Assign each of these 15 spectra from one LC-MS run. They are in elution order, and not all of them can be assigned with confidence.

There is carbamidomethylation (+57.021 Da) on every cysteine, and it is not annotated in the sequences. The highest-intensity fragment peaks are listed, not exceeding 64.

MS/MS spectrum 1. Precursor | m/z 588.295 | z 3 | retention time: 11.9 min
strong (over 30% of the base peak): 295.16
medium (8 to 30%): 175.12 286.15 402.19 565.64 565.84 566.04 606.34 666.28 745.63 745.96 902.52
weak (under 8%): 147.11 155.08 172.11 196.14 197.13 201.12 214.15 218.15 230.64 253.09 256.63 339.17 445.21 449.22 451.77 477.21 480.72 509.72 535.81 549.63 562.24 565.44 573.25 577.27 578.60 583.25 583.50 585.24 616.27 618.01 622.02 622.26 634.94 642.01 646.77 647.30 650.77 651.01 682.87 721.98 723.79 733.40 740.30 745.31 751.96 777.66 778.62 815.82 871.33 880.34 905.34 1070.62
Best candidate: QATGPGT(ph)PAPAKPGPHAK
Reliability: moderate
Close rivals: QAT(ph)GPGTPAPAKPGPHAK [very low]
The fragments leave the site open.
Assignments for the first candidate: 295.16 (y6-NH3++); 606.34 (y6); 902.52 (y9); 451.77 (y9++); 535.81 (y11++); 218.15 (y2); 201.12 (y2-NH3); 733.40 (y16-H3PO4++); 1070.62 (y11); 682.87 (y15-H3PO4++); 147.11 (y1); 647.30 (b14-H2O++); 172.11 (a2)

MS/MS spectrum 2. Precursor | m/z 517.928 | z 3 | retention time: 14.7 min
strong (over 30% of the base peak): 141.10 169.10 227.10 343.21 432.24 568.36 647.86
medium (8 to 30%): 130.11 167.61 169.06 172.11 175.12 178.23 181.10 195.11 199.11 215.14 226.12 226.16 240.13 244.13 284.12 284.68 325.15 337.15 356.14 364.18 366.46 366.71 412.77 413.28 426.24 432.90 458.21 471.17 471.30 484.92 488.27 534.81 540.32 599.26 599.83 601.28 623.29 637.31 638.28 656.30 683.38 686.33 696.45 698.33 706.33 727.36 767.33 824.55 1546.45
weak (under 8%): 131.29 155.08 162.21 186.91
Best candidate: EPVAQMPLMPDAPR
Reliability: high
Assignments: 227.10 (b2); 343.21 (y3); 199.11 (a2); 656.30 (b6); 175.12 (y1); 686.33 (y6); 172.11 (y3++)

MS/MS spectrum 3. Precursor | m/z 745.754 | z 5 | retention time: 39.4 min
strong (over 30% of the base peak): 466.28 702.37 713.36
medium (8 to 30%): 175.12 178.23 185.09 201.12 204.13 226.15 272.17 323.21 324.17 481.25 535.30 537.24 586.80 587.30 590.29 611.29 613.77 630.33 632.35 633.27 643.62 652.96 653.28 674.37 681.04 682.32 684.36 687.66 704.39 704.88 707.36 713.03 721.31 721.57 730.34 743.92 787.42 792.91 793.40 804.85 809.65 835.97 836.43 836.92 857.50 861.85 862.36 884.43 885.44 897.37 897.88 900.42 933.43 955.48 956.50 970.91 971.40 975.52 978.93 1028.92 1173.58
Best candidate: ARPSSPSTTWHRPAS(ph)PCPSPGPGHALPPKPPS(ph)PR
Reliability: very low
Close rivals: ARPSS(ph)PSTTWHRPASPCPSPGPGHALPPKPPS(ph)PR [very low]; ARPS(ph)SPSTTWHRPASPCPSPGPGHALPPKPPS(ph)PR [very low]
The fragments leave the site open.
Assignments for the first candidate: 272.17 (y2); 481.25 (b5-H2O); 857.50 (y8-H3PO4); 743.92 (y15-H3PO4++); 955.48 (y8); 793.40 (y15++ isotope); 175.12 (y1); 835.97 (y17-H3PO4++); 652.96 (b17+++); 707.36 (y13-NH3++); 885.44 (b9); 792.91 (y15++); 633.27 (y5); 323.21 (internal PPK); 978.93 (b17++); 590.29 (y17+++); 535.30 (y5-H3PO4)

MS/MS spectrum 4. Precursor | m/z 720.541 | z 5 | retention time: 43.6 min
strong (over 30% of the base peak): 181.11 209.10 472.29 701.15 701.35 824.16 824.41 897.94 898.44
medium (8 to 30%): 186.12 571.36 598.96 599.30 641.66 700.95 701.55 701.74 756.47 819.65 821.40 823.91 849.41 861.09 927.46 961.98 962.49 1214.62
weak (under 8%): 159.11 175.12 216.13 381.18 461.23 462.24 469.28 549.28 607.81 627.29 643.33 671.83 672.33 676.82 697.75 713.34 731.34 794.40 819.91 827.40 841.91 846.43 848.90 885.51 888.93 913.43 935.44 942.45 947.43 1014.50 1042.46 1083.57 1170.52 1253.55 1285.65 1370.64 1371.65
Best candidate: HAPGVSKEDAEEQTVKPGPEEAMS(ph)EEGKVPLSR
Reliability: high
Assignments: 209.10 (b2); 472.29 (y4); 898.44 (y17-H3PO4++ isotope); 701.35 (parent-H3PO4^5 2nd isotope); 701.15 (parent-H3PO4^5 isotope); 897.94 (y17-H3PO4++); 181.11 (a2); 701.55 (parent-H3PO4^5 3rd isotope); 571.36 (y5); 756.47 (y7); 700.95 (parent-H3PO4^5); 962.49 (y18-H3PO4++ isotope); 849.41 (y16-H3PO4++); 1214.62 (y11-H3PO4); 961.98 (y18-H3PO4++); 885.51 (y8); 462.24 (b5); 469.28 (internal PGVSK); 1285.65 (y12-H3PO4); 731.34 (b14-H2O++); 549.28 (b6); 607.81 (y11-H3PO4++); 175.12 (y1); 643.33 (y12-H3PO4++); 461.23 (b9++); 381.18 (internal PGPE)

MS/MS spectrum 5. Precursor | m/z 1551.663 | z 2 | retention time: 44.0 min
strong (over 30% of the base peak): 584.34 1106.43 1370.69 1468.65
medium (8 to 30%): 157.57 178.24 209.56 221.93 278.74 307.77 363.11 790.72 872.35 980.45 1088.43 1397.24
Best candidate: GGSLGCQTETDPDTQSPPYMGATS(ph)PPKDK
Reliability: low
Assignments: 584.34 (y5); 1468.65 (y13); 1106.43 (b11); 1370.69 (y13-H3PO4); 1088.43 (b11-H2O); 872.35 (b9-H2O); 980.45 (y9)

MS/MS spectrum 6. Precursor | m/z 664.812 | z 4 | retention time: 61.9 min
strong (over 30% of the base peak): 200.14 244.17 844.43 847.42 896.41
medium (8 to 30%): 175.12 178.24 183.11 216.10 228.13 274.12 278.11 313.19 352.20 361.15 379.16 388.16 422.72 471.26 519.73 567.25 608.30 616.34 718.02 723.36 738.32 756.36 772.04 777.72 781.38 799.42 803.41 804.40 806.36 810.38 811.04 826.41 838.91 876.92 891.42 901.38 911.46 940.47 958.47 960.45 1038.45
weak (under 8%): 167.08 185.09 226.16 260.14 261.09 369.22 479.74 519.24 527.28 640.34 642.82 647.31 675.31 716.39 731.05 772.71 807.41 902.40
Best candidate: NLYNTMKPSNLDNLHYNVNS(ph)PK
Reliability: high
Assignments: 200.14 (a2); 896.41 (y15++); 847.42 (b7-H2O); 244.17 (y2); 803.41 (y7-H3PO4); 228.13 (b2); 810.38 (y20+++); 901.38 (y7); 278.11 (internal YN); 940.47 (y8-H3PO4); 379.16 (internal YNT); 567.25 (y9-H2O++); 1038.45 (y8); 738.32 (y6); 216.10 (internal NT); 911.46 (y16-H3PO4++); 519.73 (y8++); 313.19 (y3-H3PO4); 361.15 (y6-NH3++); 960.45 (y16++); 640.34 (y6-H3PO4); 226.16 (y2-H2O); 185.09 (internal PS); 527.28 (y9-H3PO4++); 260.14 (internal MK); 167.08 (internal PS-H2O)

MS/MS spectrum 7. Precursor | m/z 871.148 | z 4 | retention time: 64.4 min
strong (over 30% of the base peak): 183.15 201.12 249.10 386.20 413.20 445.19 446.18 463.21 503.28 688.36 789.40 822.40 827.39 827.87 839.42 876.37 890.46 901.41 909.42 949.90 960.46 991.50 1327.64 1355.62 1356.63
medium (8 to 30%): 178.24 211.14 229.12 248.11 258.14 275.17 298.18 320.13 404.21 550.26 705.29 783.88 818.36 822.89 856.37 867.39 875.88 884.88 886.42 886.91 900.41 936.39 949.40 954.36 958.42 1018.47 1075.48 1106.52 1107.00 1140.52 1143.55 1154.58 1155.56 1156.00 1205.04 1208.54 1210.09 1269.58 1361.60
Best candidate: QHAGS(ph)PPTDMRPAPTSGFPISDYTTTNAVEQK
Reliability: high
Assignments: 1356.63 (y12); 991.50 (y9); 890.46 (y8); 949.90 (b18-NH3++); 183.15 (internal PI-CO); 201.12 (internal IS); 386.20 (y3-H2O); 876.37 (b17-NH3++); 789.40 (y7); 413.20 (internal PISD); 249.10 (b2-NH3); 1355.62 (y25-NH3++); 463.21 (b5-H3PO4); 909.42 (b18-H3PO4++); 503.28 (y4); 688.36 (y6); 211.14 (internal PI); 949.40 (b18-H2O++); 404.21 (y3); 958.42 (b18++); 258.14 (y2-NH3); 1107.00 (b21++); 1156.00 (b22-NH3++); 275.17 (y2); 229.12 (internal VE); 248.11 (b2-H2O); 1154.58 (y10); 320.13 (b3-NH3); 856.37 (b16++); 875.88 (b17-H2O++); 884.88 (b17++); 783.88 (y14++); 298.18 (internal PIS); 705.29 (b13-NH3++); 1269.58 (y11)

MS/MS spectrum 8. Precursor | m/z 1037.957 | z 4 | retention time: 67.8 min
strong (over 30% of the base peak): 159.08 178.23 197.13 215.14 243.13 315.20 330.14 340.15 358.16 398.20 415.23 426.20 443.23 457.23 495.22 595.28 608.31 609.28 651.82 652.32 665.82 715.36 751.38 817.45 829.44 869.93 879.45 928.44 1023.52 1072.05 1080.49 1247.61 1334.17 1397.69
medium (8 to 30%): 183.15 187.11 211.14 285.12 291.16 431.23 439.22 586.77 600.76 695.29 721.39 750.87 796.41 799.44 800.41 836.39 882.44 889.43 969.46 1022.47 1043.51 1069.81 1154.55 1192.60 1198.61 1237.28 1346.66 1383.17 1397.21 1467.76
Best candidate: CGSGPVHISGQHLVAVEEDAES(ph)EDEDEEDVKLLGM(ox)SGK
Reliability: high
Assignments: 609.28 (b12++); 1080.49 (b11); 665.82 (b13++); 340.15 (internal VEE-H2O); 715.36 (b14++); 495.22 (y5); 358.16 (internal VEE); 608.31 (y6); 652.32 (y12-H2O++); 600.76 (b12-NH3++); 187.11 (y2-NH3); 721.39 (y7); 431.23 (y5-CH4SO); 291.16 (y3); 800.41 (b16++); 750.87 (b15++); 695.29 (b7); 1022.47 (b20++)

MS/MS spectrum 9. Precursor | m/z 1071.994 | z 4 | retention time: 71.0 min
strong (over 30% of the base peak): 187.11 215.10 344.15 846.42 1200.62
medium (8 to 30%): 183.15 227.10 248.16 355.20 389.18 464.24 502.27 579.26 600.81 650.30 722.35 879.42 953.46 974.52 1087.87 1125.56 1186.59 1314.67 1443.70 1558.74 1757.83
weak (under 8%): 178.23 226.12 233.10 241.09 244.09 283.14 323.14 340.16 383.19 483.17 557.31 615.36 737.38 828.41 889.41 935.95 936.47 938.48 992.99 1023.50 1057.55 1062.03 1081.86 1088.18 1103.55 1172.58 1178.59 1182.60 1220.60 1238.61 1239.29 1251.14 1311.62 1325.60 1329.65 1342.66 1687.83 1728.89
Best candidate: DVEMGNS(ph)VIEENEMKKPYQLIAQDNEPEKPVADSETK
Reliability: high
Assignments: 187.11 (a2); 846.42 (y8); 1200.62 (y11); 215.10 (b2); 344.15 (b3); 464.24 (y4); 389.18 (internal PYQ); 248.16 (y2); 1186.59 (y21++); 974.52 (y9); 600.81 (y11++); 355.20 (internal PEK); 502.27 (internal PYQL); 879.42 (y16++); 650.30 (y6); 227.10 (internal EP); 1757.83 (y16); 1443.70 (y13); 1558.74 (y14); 722.35 (y13++); 1314.67 (y23++); 579.26 (y5); 828.41 (y8-H2O); 244.09 (internal EN); 1329.65 (y12); 1103.55 (y10); 1182.60 (y11-H2O); 615.36 (internal PYQLI); 383.19 (internal PVAD); 935.95 (y17++)

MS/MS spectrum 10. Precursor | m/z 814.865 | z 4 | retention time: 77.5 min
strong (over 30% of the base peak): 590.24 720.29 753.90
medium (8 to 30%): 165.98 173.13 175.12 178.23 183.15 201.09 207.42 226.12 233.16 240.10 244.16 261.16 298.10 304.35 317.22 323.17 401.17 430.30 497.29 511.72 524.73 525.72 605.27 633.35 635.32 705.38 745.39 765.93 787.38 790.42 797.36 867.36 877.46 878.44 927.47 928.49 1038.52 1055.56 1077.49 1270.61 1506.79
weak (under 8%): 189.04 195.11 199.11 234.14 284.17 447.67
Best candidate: REDGFDFS(ph)NEADSSIPGSPIQHGSTDLGIK
Reliability: high
Assignments: 753.90 (y15++); 720.29 (b6); 590.24 (b10-H3PO4++); 430.30 (y4); 633.35 (y12++); 1038.52 (y10-NH3); 525.72 (b9-H3PO4++); 867.36 (b7); 401.17 (b3); 605.27 (b5); 790.42 (y8); 1506.79 (y15); 317.22 (y3); 797.36 (y23+++); 1055.56 (y10); 745.39 (y15-NH3++); 201.09 (internal EA)

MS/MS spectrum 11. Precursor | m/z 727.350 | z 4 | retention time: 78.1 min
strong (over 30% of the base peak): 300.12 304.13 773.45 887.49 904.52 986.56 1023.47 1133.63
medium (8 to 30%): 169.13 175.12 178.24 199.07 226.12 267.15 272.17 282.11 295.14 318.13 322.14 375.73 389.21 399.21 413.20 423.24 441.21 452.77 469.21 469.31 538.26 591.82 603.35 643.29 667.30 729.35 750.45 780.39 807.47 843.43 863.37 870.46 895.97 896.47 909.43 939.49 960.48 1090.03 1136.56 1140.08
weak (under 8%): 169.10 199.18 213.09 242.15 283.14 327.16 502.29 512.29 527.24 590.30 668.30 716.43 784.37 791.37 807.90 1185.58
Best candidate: NES(ph)KETLFSPVSTEEMLPGPPSPPKK
Reliability: low
Close rivals: NESKET(ph)LFSPVSTEEMLPGPPSPPKK [low]; NESKETLFS(ph)PVSTEEMLPGPPSPPKK [very low]
The fragments leave the site open.
Assignments for the first candidate: 887.49 (y9-NH3); 904.52 (y9); 300.12 (internal STE-H2O); 452.77 (y9++); 896.47 (y17++ isotope); 750.45 (y7); 469.31 (y4); 399.21 (internal MLPG); 375.73 (y7++); 643.29 (internal PVSTEE); 895.97 (y17++); 939.49 (y18++); 318.13 (internal STE); 807.47 (y8)
Apparently also in the isolation window: SSFFVNGLTLGGQK/2 at m/z 727.89, with 322.14 (b3); 389.21 (y4); 469.21 (b4); 502.29 (y5); 603.35 (y6); 716.43 (y7); 773.45 (y8); 986.56 (y10); 1133.63 (y11)

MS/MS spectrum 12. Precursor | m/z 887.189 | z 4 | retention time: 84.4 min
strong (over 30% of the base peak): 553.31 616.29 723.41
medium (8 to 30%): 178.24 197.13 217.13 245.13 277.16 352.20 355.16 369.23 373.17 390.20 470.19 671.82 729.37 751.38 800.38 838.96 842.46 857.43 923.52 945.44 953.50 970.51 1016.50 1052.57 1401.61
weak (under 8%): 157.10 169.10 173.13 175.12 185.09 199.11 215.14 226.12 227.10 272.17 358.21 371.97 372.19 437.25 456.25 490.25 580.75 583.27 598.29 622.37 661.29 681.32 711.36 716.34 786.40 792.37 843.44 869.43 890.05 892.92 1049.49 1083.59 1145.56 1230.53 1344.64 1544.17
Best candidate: VPLSRS(ph)PQAQDTLGSLAGGQTGCTIQLLPEQDK
Reliability: moderate
Close rivals: VPLS(ph)RSPQAQDTLGSLAGGQTGCTIQLLPEQDK [very low]
The fragments leave the site open.
Assignments for the first candidate: 616.29 (y5); 729.37 (y6); 842.46 (y7); 800.38 (b7-NH3); 970.51 (y8); 953.50 (y8-NH3); 355.16 (internal PEQ); 390.20 (y3); 1016.50 (b9); 373.17 (y3-NH3); 671.82 (b12-H2O++); 945.44 (b8); 197.13 (b2); 622.37 (b6-H3PO4); 1083.59 (y9); 598.29 (y5-H2O); 892.92 (b17-NH3++); 372.19 (y3-H2O); 711.36 (y6-H2O)

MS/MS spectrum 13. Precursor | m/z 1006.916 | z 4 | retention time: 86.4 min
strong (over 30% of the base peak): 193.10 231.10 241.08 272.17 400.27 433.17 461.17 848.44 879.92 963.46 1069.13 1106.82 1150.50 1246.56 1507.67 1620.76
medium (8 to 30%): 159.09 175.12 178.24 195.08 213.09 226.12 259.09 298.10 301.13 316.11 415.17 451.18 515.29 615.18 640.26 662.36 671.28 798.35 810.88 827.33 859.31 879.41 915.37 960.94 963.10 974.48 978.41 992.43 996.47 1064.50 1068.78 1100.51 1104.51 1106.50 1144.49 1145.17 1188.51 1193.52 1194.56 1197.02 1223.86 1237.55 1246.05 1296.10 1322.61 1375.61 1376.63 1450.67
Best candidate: EEGYMLDDSHCVVS(ph)DSEAYHLGQEETDWFDKPR
Reliability: moderate
Close rivals: EEGYMLDDSHCVVSDS(ph)EAYHLGQEETDWFDKPR [very low]; EEGYMLDDS(ph)HCVVSDSEAYHLGQEETDWFDKPR [very low]
The fragments leave the site open.
Assignments for the first candidate: 400.27 (y3); 241.08 (b2-H2O); 1507.67 (y12); 461.17 (b4-H2O); 848.44 (y6); 231.10 (a2); 272.17 (y2); 1620.76 (y13); 963.46 (y7); 259.09 (b2); 662.36 (y5); 298.10 (b3-H2O); 1246.05 (y21-H3PO4++); 879.41 (y14++); 1064.50 (y8); 515.29 (y4); 1104.51 (y18++); 175.12 (y1); 159.09 (imm W); 316.11 (b3); 1375.61 (y23-H3PO4++); 451.18 (internal SEAY); 1450.67 (y11); 1322.61 (y10); 810.88 (y13++); 960.94 (y15++); 301.13 (internal YH); 996.47 (y16++)

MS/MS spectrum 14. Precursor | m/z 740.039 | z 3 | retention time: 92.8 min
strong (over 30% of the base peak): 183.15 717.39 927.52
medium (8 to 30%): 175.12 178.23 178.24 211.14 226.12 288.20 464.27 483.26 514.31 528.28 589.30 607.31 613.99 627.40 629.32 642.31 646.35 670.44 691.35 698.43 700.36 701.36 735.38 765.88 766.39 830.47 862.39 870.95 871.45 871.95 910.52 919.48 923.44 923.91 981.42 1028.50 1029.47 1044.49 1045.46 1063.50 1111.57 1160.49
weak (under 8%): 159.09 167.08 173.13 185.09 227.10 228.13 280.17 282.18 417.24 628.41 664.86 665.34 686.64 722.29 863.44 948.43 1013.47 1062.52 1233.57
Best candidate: EPT(ph)PSIASDISLPIATQELR
Reliability: very low
Close rivals: EPTPS(ph)IASDISLPIATQELR [very low]; EPTPSIAS(ph)DISLPIATQELR [very low]; EPTPSIASDIS(ph)LPIATQELR [very low]
The fragments leave the site open.
Assignments for the first candidate: 927.52 (y8); 717.39 (y6); 175.12 (y1); 464.27 (y8++); 646.35 (y5); 830.47 (y7); 1160.49 (b11-H2O); 288.20 (y2); 700.36 (y6-NH3); 607.31 (b6-H3PO4); 629.32 (y5-NH3); 528.28 (y4-NH3); 282.18 (internal PIA); 417.24 (y3); 227.10 (b2)

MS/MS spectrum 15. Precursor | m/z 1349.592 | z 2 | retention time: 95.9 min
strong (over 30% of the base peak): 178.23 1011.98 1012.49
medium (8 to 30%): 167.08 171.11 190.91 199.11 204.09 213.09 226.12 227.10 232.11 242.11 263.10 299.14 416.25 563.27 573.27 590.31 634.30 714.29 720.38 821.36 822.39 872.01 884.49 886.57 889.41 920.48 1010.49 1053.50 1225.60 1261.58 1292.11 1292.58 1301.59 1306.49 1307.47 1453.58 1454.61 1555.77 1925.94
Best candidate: DFMTT(ph)PPCITTETISTTMENSLK
Reliability: moderate
Close rivals: DFMT(ph)TPPCITTETISTTMENSLK [very low]
The fragments leave the site open.
Assignments for the first candidate: 1011.98 (y18++); 1292.11 (y22++); 1555.77 (y14); 1053.50 (y19-H3PO4++); 1925.94 (y17); 822.39 (y7); 263.10 (b2); 1010.49 (y9); 590.31 (y5)

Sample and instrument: The sample material stems from Mus musculus. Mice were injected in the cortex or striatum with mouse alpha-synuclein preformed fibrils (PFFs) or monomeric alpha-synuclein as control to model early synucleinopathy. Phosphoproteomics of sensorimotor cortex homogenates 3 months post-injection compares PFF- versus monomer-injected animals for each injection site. Experimental condition: strain: C57; material: sensorimotor cortex homogenate; treatment: alpha-synuclein preformed fibrils; time: 3 months post-injection; extract: phosphopeptide enrichment (PolyMAC). Proteins were digested with trypsin. Instrument: Orbitrap Fusion Lumos (fragmentation by HCD).